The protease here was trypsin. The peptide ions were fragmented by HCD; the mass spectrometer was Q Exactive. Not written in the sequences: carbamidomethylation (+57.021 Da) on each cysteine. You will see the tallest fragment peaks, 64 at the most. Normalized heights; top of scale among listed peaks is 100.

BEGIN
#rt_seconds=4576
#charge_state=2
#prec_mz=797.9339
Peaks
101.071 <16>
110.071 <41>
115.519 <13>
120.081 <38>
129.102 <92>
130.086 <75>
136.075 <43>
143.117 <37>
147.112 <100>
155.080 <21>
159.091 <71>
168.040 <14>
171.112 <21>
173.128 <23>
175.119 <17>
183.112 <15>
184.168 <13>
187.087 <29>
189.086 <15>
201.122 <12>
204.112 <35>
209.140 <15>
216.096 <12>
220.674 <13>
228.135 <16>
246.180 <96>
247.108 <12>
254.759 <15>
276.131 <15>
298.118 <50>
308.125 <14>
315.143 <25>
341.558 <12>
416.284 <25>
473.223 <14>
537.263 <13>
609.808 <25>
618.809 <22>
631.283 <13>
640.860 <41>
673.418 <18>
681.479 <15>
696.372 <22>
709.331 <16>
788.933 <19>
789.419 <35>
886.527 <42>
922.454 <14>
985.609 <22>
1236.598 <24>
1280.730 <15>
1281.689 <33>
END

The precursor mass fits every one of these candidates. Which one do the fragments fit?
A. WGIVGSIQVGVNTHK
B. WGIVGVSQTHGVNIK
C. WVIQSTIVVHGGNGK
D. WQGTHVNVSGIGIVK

Answer: D (WQGTHVNVSGIGIVK). b and y ions that find a matching peak: 1 for A, 1 for B, 2 for C and 14 for D.

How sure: high, 99%
Annotated peaks: 101.071 (immonium Q), 110.071 (immonium H), 129.102 (y1-H2O), 130.086 (y1-NH3), 143.117 (int(GI-CO)), 147.112 (y1), 159.091 (immonium W), 171.112 (int(GI)), 228.135 (int(GIG)), 246.180 (y2), 298.118 (b2-NH3), 315.143 (b2), 416.284 (y4), 473.223 (b4), 609.808 (b12-H2O++), 618.809 (b12++), 640.860 (y13++), 673.418 (y7), 696.372 (y14-NH3++), 709.331 (b6), 788.933 (prec-H2O++), 789.419 (prec-NH3++), 886.527 (y9), 922.454 (b8), 985.609 (y10), 1236.598 (b12), 1280.730 (y13)